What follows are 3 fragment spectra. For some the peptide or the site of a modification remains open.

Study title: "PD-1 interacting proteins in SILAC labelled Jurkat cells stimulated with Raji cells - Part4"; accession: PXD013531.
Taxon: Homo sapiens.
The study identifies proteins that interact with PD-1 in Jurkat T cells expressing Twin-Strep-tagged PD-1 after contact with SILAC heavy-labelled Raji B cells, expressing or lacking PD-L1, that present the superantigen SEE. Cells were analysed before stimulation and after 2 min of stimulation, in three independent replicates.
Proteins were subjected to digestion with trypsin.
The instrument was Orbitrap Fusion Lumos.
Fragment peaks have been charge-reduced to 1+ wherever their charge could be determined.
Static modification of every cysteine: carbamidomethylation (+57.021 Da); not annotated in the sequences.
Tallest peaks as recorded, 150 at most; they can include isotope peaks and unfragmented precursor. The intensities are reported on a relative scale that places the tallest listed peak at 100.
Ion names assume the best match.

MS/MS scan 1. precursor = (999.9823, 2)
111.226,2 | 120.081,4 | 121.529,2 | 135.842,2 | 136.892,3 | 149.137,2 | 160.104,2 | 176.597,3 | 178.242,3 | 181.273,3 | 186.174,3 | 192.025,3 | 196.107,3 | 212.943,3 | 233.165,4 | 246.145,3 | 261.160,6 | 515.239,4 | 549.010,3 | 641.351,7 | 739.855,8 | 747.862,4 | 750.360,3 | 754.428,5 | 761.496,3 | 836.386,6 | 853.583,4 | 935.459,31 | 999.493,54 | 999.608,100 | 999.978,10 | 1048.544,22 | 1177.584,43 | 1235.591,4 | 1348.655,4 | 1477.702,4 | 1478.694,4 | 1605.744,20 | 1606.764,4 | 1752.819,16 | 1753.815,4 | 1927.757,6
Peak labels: none
Possible sequences: unknown

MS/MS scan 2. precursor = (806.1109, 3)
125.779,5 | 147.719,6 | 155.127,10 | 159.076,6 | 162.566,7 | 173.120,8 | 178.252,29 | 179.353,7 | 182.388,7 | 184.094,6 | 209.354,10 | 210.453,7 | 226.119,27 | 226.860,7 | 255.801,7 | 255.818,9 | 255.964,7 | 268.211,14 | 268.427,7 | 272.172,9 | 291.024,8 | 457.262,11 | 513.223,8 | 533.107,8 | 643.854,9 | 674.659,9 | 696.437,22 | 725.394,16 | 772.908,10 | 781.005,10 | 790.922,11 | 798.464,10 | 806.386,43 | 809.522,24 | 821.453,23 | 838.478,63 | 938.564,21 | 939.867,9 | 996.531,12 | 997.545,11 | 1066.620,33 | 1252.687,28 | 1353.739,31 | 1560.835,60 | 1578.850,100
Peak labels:
155.127	y1 +K[Label:13C(6)15N(2)]
268.211	y2 +L
696.437	y6
809.522	y7 +L
938.564	y8 +E
1066.620	y9 +Q
1252.687	y11 +GE
1353.739	y12 +T
1578.850	y14 +PQ
725.394	b6
838.478	b7 +L
1560.835	y14-H2O
821.453	b7-NH3
159.076	internal-TG
226.119	internal-PQ
Possible sequences:
- LLQQQNLPQTGEQELESLVLK[Label:13C(6)15N(2)], probability 0.99
Chemical formula: C99[13C]6H178N26[15N]2O36

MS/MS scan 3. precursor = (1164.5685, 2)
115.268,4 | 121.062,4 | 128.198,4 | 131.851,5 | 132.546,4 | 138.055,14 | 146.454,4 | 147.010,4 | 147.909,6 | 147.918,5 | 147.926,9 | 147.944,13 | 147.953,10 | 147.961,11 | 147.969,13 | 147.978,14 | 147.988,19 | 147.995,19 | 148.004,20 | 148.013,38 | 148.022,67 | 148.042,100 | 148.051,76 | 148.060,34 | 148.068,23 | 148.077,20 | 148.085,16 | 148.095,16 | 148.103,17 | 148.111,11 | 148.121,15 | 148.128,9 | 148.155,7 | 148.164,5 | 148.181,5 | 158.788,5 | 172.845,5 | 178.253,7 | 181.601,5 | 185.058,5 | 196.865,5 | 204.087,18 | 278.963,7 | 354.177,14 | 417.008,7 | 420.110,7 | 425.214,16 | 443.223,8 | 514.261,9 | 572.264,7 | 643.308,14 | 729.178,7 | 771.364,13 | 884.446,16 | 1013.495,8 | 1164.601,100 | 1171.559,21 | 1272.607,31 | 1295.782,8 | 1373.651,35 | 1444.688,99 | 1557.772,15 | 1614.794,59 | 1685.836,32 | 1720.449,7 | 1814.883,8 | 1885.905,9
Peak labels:
1013.495	y9
1171.559	y11 +GT
1272.607	y12 +T
1373.651	y13 +T
1557.772	y15 +IA
1614.794	y16 +G
1685.836	y17 +A
1814.883	y18 +E
1885.905	y19 +A
443.223	b6
514.261	b7 +A
643.308	b8 +E
771.364	b10 +AG
884.446	b11 +I
1444.688	b17
354.177	b5-H2O
425.214	b6-H2O
Possible sequences:
- AAAASAAEAGIATTGTEDSDDALLK[Label:13C(6)15N(2)], probability 0.90
Chemical formula: C89[13C]6H158N24[15N]2O41